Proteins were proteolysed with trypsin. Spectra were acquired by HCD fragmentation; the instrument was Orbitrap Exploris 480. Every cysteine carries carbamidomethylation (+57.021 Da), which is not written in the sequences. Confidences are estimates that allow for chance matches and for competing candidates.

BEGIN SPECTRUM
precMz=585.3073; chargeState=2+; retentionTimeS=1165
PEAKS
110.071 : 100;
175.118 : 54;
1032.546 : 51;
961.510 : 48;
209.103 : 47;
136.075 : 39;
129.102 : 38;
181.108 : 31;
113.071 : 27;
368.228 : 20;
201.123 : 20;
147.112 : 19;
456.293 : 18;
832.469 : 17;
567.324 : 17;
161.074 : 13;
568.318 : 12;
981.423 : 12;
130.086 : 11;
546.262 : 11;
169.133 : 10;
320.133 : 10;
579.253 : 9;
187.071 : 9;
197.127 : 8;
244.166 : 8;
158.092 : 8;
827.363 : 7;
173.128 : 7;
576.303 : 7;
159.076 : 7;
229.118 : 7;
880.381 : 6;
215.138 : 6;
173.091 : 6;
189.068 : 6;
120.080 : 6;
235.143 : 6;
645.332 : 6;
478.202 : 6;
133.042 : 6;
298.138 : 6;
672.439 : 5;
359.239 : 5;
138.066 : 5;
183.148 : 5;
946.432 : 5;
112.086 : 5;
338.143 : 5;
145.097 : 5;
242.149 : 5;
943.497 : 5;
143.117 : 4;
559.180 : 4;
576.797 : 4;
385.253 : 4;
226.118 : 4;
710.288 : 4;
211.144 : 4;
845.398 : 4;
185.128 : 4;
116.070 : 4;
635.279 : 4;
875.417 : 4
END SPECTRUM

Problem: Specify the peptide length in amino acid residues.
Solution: Peptide length = 10 residues.

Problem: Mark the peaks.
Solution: 175.118 y1, 672.439 y6, 832.469 y7, 961.510 y8, 1032.546 y9, 209.103 b2, 338.143 b3, 158.092 y1-NH3, 943.497 y8-H2O, 320.133 b3-H2O, 181.108 a2, 576.303 precursor-H2O++, 576.797 precursor-NH3++, 110.071 immonium H, 112.086 immonium R-NH3, 133.042 immonium C(cam)

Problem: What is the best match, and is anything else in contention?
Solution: HAECSVLVVR - confident, 99%

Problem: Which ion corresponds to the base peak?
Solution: The signal at m/z 110.071 is annotated immonium H: the immonium ion of histidine.

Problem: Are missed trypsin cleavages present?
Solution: Count: 0.

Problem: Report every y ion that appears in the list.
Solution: y1, y6, y7, y8 and y9.